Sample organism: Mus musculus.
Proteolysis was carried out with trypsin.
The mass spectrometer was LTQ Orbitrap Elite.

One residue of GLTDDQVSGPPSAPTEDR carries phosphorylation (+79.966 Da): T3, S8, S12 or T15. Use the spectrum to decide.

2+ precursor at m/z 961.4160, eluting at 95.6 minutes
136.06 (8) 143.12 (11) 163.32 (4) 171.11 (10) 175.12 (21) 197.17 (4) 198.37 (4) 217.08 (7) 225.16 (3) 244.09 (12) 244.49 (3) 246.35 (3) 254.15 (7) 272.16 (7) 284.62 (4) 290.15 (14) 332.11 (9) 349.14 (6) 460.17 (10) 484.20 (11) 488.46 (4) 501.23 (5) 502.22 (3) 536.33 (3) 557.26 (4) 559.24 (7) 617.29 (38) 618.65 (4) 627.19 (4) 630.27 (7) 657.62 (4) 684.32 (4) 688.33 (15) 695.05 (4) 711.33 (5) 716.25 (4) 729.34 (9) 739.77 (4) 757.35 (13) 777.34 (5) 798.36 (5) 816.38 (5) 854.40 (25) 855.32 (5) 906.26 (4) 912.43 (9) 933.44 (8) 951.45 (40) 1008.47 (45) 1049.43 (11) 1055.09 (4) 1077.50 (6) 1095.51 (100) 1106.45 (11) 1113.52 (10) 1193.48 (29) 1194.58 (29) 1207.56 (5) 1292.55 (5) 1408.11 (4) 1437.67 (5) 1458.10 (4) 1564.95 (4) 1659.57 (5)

Site: S12. Peptide: GLTDDQVSGPPS(ph)APTEDR. The ion evidence from y5 at 617.29 and y6 at 688.33 matches a modified S12 and not a modification on T15. Putting the modification on S12 matches y7 at 855.32, y9 at 1049.43 and y10 at 1106.45; putting it on S8 does not. The signal assigned to y9 at 1049.43, y10 at 1106.45 and y11 at 1193.48 is compatible with S12 and not with T3.

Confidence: 0.99
Peak labels:
175.12	y1
290.15	y2
617.29	y5
688.33	y6
855.32	y7
1049.43	y9
1106.45	y10
1193.48	y11
1292.55	y12
171.11	b2
272.16	b3
502.22	b5
630.27	b6
729.34	b7
816.38	b8
757.35	y7-98
854.40	y8-98
951.45	y9-98
1008.47	y10-98
1095.51	y11-98
1194.58	y12-98
1437.67	y14-98
254.15	b3-18
484.20	b5-18
711.33	b7-18
798.36	b8-18
1207.56	b13-98
143.12	a2
912.43	precursor-98^2
217.08	int TD
244.09	int DQ
332.11	int TDD
460.17	int TDDQ